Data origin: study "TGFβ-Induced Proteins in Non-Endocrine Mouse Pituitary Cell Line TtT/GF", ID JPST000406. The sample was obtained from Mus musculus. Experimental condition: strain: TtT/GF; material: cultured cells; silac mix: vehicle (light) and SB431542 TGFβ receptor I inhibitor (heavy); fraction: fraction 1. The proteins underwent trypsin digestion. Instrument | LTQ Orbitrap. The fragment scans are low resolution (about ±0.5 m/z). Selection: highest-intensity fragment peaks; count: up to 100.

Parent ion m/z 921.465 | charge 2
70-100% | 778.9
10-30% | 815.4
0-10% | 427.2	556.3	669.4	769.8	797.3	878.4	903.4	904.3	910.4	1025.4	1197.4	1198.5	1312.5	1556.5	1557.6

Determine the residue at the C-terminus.
R (arginine).

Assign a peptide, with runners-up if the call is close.
WVPFDGDDIQLEFVR[+6.0201]
Probability correct: 0.99

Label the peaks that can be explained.
427.2 is y3, 556.3 is y4, 797.3 is y6, 910.4 is y7, 1197.4 is y10, 1556.5 is y13, 778.9 is y13 2+, 769.8 is y13-H2O 2+, 904.3 is a8, 1198.5 is y10 13C, 1557.6 is y13 13C

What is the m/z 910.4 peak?
m/z 910.4, ion y7, the last 7 residues (IQLEFVR), charge 1+.

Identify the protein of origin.
Dolichyl-diphosphooligosaccharide--protein glycosyltransferase 48 kDa subunit (Ddost, O54734), residues 330 to 344.